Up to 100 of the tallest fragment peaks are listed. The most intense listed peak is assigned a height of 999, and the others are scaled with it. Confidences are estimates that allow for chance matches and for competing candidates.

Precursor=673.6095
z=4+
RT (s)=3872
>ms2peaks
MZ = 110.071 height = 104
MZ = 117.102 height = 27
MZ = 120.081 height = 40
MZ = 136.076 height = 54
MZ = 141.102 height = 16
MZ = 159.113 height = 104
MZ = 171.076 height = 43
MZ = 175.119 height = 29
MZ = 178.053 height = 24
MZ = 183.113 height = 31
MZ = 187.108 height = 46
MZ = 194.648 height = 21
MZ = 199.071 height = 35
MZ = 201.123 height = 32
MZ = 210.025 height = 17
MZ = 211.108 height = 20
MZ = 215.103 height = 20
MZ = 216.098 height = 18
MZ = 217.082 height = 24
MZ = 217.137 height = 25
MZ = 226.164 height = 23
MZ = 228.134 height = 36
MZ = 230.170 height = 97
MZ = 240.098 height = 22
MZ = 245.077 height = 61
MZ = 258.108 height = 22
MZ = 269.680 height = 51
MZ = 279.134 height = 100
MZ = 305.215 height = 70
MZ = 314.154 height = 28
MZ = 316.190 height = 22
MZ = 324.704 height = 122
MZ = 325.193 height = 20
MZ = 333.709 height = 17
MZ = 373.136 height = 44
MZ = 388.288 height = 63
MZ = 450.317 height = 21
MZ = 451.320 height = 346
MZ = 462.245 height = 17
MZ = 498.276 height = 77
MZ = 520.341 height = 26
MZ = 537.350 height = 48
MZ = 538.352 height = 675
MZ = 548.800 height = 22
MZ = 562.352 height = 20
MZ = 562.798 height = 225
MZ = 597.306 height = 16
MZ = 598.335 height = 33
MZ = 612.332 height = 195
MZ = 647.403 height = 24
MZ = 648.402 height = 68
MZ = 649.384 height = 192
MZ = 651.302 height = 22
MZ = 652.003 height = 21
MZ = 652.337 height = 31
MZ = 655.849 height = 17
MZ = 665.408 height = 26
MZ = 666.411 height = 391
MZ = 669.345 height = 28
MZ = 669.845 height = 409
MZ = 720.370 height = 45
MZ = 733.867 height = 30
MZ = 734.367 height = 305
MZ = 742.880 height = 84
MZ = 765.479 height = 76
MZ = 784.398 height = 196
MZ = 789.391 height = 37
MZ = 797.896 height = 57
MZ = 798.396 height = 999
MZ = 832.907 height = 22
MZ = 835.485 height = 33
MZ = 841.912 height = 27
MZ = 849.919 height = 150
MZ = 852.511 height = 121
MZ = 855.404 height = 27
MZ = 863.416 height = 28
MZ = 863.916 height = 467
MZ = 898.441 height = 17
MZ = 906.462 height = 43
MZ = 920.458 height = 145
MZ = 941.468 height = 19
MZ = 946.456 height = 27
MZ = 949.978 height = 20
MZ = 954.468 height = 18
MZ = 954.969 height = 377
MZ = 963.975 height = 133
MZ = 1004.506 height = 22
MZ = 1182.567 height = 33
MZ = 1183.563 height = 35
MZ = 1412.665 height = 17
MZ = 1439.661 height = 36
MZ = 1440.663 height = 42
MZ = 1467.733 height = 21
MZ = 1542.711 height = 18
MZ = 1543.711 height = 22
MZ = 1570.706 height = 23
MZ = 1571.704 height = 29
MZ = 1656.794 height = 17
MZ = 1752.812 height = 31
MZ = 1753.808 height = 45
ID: GRMSMK[+304.2071]EVDEQMLSVQSK[+304.2071] [firm]
Mods: a TMTpro tag on K6 and a TMTpro tag on K18
Theoretical neutral mass: 2690.4051 Da
Mass error: +1.4 ppm
Matched intensity: 73%
Backbone bonds with an ion: 12 of 17
From protein: Tubulin beta-4A chain (Tubb4a, Q9D6F9)
Organism: Mus musculus
Order not shown by the fragments: G1-K6
Peaks accounted for: 159.11 is int. SV-CO; 183.11 is int. LS-H2O; 187.11 is int. SV; 201.12 is int. LS; 215.10 is int. VD; 216.10 is int. QS; 217.08 is int. DE-CO; 226.16 is y(1)++; 228.13 is int. VQ; 240.10 is int. EQ-H2O; 245.08 is int. DE; 258.11 is int. EQ; 269.68 is y(2)++; 305.22 is intact tag; 324.70 is y(3)-H2O++; 325.19 is y(3)-NH3++; 333.71 is y(3)++; 373.14 is int. DEQ; 451.32 is y(1); 498.28 is b(6)++; 520.34 is y(2)-H2O; 538.35 is y(2); 562.35 is int. K[+304.2071]E; 562.80 is b(7)++; 612.33 is b(8)++; 648.40 is y(3)-H2O; 649.38 is y(3)-NH3; 666.41 is y(3); 669.85 is b(9)++; 734.37 is b(10)++; 765.48 is y(4); 789.39 is b(11)-H2O++; 798.40 is b(11)++; 835.49 is y(5)-NH3; 852.51 is y(5); 855.40 is b(12)-NH3++; 863.92 is b(12)++; 920.46 is b(13)++; 954.97 is b(14)-H2O++; 963.98 is b(14)++; 1004.51 is b(15)-H2O++; 1467.73 is b(10)

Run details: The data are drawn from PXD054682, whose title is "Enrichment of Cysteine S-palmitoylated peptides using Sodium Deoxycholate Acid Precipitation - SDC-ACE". Organisms in this study: Acyrthosiphon pisum and Mus musculus. Experimental condition: material: tissue membrane protein fraction (pooled TMT mix of six tissues); tmt channels: kidney, heart, brain, liver, brown adipose tissue, white adipose tissue (2 replicates each), tissue mixture; extract: SDC-ACE enriched de-palmitoylated peptides; method: TMTpro labelling, high pH RP fractionation, Orbitrap Exploris 480, HCD; fraction: high pH fraction 05. Protease used: trypsin. Peptide fragmentation: HCD.